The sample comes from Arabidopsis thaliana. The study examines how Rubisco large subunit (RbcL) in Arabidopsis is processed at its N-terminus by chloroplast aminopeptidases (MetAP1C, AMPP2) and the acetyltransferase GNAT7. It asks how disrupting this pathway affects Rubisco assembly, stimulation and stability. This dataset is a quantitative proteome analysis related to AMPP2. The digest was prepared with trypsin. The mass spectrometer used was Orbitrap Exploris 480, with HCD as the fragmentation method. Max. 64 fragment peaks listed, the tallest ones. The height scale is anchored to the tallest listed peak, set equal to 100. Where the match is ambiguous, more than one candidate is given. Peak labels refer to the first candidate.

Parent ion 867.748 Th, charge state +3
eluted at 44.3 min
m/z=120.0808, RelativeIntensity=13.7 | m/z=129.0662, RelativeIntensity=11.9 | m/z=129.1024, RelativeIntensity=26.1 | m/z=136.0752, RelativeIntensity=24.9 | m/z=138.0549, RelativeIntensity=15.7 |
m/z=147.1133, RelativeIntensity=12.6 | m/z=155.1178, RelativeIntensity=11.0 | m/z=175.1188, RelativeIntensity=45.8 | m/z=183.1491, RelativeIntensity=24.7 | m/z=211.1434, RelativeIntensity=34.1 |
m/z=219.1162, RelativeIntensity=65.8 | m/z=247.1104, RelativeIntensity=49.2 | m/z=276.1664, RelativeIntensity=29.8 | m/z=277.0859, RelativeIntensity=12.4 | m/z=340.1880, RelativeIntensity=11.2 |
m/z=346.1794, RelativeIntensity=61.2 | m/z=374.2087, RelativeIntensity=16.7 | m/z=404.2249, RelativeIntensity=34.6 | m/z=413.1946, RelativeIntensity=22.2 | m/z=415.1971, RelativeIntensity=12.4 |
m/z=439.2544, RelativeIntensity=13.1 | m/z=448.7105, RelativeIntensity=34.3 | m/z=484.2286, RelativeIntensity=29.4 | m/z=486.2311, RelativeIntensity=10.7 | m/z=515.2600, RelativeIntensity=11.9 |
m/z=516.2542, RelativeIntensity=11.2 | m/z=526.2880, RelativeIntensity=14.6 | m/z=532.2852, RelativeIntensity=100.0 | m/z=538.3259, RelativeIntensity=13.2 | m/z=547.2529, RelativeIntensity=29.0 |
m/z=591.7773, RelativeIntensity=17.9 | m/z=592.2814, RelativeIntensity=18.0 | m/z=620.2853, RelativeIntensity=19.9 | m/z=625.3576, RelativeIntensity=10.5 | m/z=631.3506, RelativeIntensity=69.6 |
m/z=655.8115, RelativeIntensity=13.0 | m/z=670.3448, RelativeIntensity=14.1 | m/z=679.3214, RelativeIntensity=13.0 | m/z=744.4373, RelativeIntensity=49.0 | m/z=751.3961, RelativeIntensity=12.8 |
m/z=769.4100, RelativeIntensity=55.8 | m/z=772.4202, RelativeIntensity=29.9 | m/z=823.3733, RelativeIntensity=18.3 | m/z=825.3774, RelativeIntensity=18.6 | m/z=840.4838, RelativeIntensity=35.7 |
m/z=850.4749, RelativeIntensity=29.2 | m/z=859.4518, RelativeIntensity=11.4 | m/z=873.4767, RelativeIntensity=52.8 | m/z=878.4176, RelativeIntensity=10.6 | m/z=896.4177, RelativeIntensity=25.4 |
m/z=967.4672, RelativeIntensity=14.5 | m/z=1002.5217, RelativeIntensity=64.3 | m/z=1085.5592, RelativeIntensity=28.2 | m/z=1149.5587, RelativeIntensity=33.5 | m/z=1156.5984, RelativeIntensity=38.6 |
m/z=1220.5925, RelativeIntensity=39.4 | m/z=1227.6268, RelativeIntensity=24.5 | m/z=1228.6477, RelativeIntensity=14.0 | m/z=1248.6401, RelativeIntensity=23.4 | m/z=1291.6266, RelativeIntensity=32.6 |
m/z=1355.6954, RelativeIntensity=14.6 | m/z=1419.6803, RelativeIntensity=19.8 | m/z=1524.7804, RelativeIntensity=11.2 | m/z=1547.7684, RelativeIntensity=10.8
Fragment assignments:
| m/z | ion |
|---|---|
| 175.1188 | y1 |
| 276.1664 | y2 |
| 404.2249 | y3 |
| 532.2852 | y4 |
| 631.3506 | y5 |
| 744.4373 | y6 |
| 873.4767 | y7 |
| 1002.5217 | y8 |
| 1149.5587 | y9 |
| 1220.5925 | y10 |
| 1291.6266 | y11 |
| 1419.6803 | y13 |
| 247.1104 | b2 |
| 346.1794 | b3 |
| 825.3774 | b7 |
| 896.4177 | b8 |
| 967.4672 | b9 |
| 515.2600 | y4-NH3 |
| 1085.5592 | y9-CH4SO |
| 1156.5984 | y10-CH4SO |
| 1227.6268 | y11-CH4SO |
| 1355.6954 | y13-CH4SO |
| 415.1971 | b4-H2O |
| 516.2542 | b5-H2O |
| 878.4176 | b8-H2O |
| 219.1162 | a2 |
| 129.0662 | int(GA) |
| 277.0859 | int(M(+15.99)E) |
| 136.0752 | imm Y |
Call: M(+15.99)VVSTYQAASGAGAAAM(+15.99)EELVQQTR (almost certain)
Chemical formula: C107H177N31O40S2; Monoisotopic mass: 2600.2211 Da; Intensity explained: 59%; Backbone bonds with an ion: 17 of 24; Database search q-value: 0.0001; Precursor neutral mass: 2600.222 Da; Order not shown by the fragments: M1-V2, S4-Q7, S10-A12, G13-A14